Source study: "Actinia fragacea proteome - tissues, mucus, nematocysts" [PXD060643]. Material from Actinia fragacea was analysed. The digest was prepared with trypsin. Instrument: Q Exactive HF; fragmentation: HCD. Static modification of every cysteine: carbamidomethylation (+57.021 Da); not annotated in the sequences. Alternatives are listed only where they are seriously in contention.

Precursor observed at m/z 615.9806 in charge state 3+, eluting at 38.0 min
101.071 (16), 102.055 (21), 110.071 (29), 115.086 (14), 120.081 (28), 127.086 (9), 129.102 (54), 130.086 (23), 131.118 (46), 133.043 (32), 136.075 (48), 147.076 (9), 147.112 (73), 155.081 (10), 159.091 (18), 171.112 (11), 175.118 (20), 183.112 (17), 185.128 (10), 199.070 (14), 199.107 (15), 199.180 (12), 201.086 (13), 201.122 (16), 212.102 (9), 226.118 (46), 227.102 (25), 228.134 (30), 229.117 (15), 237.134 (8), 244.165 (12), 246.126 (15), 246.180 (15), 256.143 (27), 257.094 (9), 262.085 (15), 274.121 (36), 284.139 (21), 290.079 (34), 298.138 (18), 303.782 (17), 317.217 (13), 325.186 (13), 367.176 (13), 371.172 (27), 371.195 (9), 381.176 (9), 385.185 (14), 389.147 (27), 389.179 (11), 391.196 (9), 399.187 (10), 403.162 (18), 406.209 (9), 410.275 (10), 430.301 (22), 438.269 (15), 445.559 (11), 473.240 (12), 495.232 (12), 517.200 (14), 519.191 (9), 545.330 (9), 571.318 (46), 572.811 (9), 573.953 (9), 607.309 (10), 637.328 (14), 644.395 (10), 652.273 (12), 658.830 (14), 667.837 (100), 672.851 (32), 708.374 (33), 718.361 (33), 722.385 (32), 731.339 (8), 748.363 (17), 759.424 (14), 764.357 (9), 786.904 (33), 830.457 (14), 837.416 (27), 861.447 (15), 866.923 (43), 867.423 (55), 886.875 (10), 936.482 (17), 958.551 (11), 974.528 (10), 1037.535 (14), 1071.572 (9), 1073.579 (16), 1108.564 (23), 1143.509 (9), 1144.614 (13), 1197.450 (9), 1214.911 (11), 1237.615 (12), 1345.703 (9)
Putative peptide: ICEVAEADKADVDIAVK
Confidence: 99%
Mods: only the fixed ones
Molecular formula: C78H132N20O29S
Theoretical neutral mass: 1844.9190 Da
Matched intensity: 33%
Bonds covered: 16 of 16
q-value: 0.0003
From protein: Retinal dehydrogenase 1-like (LOC116289168, A0A6P8HH62)
Order not fixed by the main ion series: none
Fragment assignments: y1 +K (147.112), y2 +V (246.180), y3 +A (317.217), y4 +I (430.301), y5 +D (545.330), y6 +V (644.395), y7 +D (759.424), y8 +A (830.457), y9 +K (958.551), y10 +D (1073.579), y11 +A (1144.614), y11++ (572.811), y12++ +E (637.328), y13++ +A (672.851), y14++ +V (722.385), y15++ +E (786.904), y16++ +C (866.923), b2 +IC (274.121), b3 +E (403.162), y1-H2O (129.102), y1-NH3 (130.086), a2 (246.126), internal-CEV (389.147), imm. E (102.055), imm. C(cam) (133.043), y16++ iso1 (867.423)